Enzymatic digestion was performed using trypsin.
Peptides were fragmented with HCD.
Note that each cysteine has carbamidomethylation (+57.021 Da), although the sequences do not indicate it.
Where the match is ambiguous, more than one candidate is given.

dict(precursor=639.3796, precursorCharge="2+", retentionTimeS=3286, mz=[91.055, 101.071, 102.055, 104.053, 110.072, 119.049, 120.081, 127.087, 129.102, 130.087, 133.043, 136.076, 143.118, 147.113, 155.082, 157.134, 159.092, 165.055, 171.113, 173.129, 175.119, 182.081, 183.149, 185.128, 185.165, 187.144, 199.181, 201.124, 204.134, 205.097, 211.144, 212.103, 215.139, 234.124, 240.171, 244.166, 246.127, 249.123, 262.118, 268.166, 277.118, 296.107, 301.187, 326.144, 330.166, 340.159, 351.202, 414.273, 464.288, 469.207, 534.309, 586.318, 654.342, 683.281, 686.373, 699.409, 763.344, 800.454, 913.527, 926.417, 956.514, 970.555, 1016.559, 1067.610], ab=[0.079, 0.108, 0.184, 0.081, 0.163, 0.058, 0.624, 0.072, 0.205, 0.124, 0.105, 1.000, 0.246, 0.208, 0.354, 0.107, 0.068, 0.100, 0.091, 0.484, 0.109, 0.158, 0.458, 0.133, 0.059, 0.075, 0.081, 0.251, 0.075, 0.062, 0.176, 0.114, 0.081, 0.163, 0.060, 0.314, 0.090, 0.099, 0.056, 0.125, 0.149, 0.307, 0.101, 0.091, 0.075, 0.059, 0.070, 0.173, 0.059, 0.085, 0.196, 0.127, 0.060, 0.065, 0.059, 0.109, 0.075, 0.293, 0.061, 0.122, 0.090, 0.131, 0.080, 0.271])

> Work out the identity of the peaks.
{"147.113": "y1 +K", "244.166": "y2 +P", "301.187": "y3 +G", "414.273": "y4 +I", "586.318": "y6 +GD", "699.409": "y7 +I", "800.454": "y8 +T", "913.527": "y9 +I", "970.555": "y10 +G", "1067.610": "y11 +P", "534.309": "y11++", "211.144": "b2 +PL", "129.102": "y1-H2O", "130.087": "y1-NH3", "183.149": "a2", "268.166": "int(LPG)"}

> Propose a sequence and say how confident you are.
PLPGITIGDIGPK
ID confidence: 0.99

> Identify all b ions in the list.
b2.